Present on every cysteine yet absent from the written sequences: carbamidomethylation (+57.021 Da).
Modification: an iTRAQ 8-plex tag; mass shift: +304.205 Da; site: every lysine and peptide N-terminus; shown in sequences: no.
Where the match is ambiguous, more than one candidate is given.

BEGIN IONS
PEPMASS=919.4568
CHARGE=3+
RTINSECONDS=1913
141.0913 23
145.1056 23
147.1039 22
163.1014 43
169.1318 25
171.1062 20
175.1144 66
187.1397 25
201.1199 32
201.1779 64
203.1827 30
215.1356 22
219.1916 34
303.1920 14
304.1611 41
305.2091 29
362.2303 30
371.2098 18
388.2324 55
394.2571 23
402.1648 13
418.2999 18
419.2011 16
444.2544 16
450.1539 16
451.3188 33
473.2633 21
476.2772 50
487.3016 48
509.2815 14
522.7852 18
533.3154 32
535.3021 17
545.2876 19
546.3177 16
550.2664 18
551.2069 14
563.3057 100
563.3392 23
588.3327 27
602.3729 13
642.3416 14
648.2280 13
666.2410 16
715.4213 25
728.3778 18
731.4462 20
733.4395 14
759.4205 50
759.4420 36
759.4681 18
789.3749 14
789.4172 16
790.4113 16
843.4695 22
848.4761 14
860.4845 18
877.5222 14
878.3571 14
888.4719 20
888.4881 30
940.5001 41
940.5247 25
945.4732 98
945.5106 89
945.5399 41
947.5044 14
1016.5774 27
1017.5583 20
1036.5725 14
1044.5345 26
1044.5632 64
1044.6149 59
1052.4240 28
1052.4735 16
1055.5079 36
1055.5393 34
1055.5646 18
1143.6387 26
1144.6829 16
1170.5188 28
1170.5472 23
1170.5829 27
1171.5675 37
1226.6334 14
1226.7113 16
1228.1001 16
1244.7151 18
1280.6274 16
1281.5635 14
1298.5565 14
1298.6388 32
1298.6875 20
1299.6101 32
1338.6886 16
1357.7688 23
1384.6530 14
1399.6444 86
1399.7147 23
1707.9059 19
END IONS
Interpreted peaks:
- 362.23: b1
- 371.21: y3-NH3
- 388.23: y3
- 476.28: b2
- 487.30: y4
- 545.29: b3-H2O
- 563.31: b3
- 642.34: b4-H2O
- 759.42: b5
- 843.47: y8
- 860.48: a6
- 888.47: b6
- 940.50: y9
- 945.51: b7
- 1044.56: b8
- 1055.51: y10
- 1143.64: b9
- 1170.55: y11
- 1281.56: y12-NH3
- 1357.77: b11
- 1399.64: y13
Putative peptide: GNSPVEGVVTLTQDDN(-nh3)GPTTVNVR
Reliability: 0.75
Alternative assignments: none of these 0.25
Observed mass: 2755.349 Da

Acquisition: The specimen is from Arachis hypogaea. Sample conditions: run type: fraction series; material: shell; extract: high-pH reversed-phase peptide fraction; itraq channels: mixed treatment conditions. Proteins were digested with trypsin. Tandem mass spectra were obtained on TripleTOF 5600.